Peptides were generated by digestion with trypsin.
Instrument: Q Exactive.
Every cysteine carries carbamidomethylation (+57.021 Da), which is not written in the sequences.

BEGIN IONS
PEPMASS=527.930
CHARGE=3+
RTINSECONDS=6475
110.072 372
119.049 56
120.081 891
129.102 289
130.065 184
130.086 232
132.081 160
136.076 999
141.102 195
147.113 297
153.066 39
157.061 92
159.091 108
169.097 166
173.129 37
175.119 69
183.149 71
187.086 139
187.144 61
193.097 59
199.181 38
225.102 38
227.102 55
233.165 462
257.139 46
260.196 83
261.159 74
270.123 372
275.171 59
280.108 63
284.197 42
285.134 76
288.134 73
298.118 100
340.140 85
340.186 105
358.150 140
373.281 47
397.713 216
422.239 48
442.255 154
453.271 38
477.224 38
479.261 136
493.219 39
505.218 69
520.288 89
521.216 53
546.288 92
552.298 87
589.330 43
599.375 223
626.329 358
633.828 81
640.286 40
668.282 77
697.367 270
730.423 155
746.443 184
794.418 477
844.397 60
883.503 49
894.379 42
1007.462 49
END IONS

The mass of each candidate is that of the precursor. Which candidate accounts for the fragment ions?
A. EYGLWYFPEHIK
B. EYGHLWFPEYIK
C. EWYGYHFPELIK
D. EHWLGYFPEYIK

Option C: EWYGYHFPELIK. Match counts for b and y ions: 2 for A, 3 for B, 10 for C and 3 for D.

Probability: 0.99
Annotated peaks:
147.113 → y1+ +K
260.196 → y2+ +I
373.281 → y3+ +L
187.144 → y3++
599.375 → y5+ +PE
746.443 → y6+ +F
883.503 → y7+ +H
442.255 → y7++
552.298 → y9++ +GY
633.828 → y10++ +Y
129.102 → y1-H2O+
130.086 → y1-NH3+
298.118 → b2-H2O+
288.134 → a2+
227.102 → internal-PE
257.139 → internal-HF-CO
285.134 → internal-HF
340.186 → internal-PEL
358.150 → internal-GYH
453.271 → internal-PELI
505.218 → internal-GYHF
521.216 → internal-YGYH
110.072 → immonium H
120.081 → immonium F
136.076 → immonium Y
159.091 → immonium W
Apparently also in the isolation window: LFPAFGFGAK, 2+, precursor 527.79. Ions: b2+ 261.159, y3+ 275.171, y4+ 422.239, y5+ 479.261, y6+ 626.329, y7+ 697.367, y8+ 794.418